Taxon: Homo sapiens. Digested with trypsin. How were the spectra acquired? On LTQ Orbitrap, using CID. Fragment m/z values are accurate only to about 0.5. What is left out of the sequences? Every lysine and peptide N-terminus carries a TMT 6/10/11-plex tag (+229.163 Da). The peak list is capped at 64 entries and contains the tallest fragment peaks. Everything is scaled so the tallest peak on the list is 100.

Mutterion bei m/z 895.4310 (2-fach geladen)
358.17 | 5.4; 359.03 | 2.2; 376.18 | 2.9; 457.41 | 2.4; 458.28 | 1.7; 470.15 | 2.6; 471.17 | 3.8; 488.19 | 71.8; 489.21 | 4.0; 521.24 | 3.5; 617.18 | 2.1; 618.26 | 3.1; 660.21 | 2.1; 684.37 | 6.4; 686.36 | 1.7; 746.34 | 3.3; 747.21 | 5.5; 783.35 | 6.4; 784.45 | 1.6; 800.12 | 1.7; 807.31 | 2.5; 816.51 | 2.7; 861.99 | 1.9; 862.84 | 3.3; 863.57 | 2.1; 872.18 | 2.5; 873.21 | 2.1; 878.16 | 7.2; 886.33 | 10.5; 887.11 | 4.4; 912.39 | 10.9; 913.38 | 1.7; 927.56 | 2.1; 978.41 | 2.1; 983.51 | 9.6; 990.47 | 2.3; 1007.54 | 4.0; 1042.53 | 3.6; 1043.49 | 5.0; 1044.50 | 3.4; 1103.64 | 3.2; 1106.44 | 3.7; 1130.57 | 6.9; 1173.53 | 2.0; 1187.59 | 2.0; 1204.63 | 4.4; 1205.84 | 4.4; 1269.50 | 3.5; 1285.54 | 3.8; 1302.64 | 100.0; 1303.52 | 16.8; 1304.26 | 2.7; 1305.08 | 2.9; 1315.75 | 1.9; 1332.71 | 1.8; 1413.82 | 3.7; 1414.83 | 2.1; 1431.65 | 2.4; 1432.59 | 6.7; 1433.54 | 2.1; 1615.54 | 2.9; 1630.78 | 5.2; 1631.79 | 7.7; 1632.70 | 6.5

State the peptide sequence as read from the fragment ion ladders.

The precursor m/z of 895.4310 at charge 2+ translates to a neutral mass of 1788.847 Da.

The y series goes from the C-terminus, and its starting value is water plus a proton (19.018):
y(n) 488.19: +469.17 = an unassigned stretch
y(n) 660.21: +172.02 = possibly A + T, or D + G
y(n) 807.31: +147.10 = F
y(n) 1007.54: +200.23 = possibly A + E, or C + P, or L/I + S, or T + V
y(n) 1106.44: +98.90 = V
y(n) 1269.50: +163.06 = Y
y(n) 1432.59: +163.09 = Y
What remains between the final y ion and the whole peptide (MH+)? 357.26 = Q with the terminal +229.16

The b series goes from the N-terminus, and its starting value is a proton (1.007):
b1 358.17: +357.16 = Q with the terminal +229.16
b2 521.24: +163.07 = Y
b3 684.37: +163.13 = Y
b4 783.35: +98.98 = V
b5 912.39: +129.04 = E
b6 983.51: +71.12 = A
b7 1130.57: +147.06 = F
b8 1187.59: +57.02 = G
b9 1302.64: +115.05 = D
The whole peptide (MH+ - H2O) lies 469.20 above the last b ion, matching an unassigned stretch

From these steps alone: QYYVEAFGD[469.17].

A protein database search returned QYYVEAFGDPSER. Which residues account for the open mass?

469.17 Da is PSER, whose residues add up to 469.228.
Whole peptide: calculated 1788.852 Da, measured 1788.847.

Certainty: near certain, 99%
Peak labels: 488.19 (y4), 660.21 (y6), 807.31 (y7), 1007.54 (y9), 1106.44 (y10), 1269.50 (y11), 1432.59 (y12), 358.17 (b1), 521.24 (b2), 684.37 (b3), 783.35 (b4), 912.39 (b5), 983.51 (b6), 1130.57 (b7), 1187.59 (b8), 1302.64 (b9), 470.15 (y4-H2O), 471.17 (y4-NH3), 1285.54 (b9-NH3), 886.33 (prec-H2O++), 489.21 (y4 isotope), 784.45 (b4 isotope), 913.38 (b5 isotope), 1303.52 (b9 isotope), 1433.54 (y12 isotope)